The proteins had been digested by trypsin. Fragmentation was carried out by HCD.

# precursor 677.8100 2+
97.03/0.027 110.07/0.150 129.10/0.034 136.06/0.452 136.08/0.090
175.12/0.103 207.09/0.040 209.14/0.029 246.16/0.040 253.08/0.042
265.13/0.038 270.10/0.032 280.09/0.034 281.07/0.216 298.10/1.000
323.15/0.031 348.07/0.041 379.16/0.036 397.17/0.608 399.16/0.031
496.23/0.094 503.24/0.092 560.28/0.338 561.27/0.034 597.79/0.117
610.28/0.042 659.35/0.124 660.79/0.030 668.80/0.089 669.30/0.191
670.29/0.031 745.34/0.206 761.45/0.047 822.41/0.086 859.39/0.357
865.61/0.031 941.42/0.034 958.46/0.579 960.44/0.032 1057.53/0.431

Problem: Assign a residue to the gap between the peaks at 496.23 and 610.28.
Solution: For a gap of 114.05, the match is asparagine (N), with residue mass 114.04.

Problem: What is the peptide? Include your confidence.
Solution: C(+57.02)HVVNGQGPAC(+57.02)R
Confidence in the match: 99%
Competing matches: none

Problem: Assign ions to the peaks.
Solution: 298.10: b2; 397.17: b3; 958.46: y9; 1057.53: y10; 859.39: y8; 745.34: y7; 669.30: parent-NH3++; 110.07: imm. H; 597.79: y11++; 175.12: y1; 496.23: b4; 503.24: y4; 610.28: b5; 379.16: b3-H2O; 280.09: b2-H2O; 941.42: y9-NH3; 270.10: a2

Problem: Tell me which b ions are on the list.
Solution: b2, b3, b4 and b5.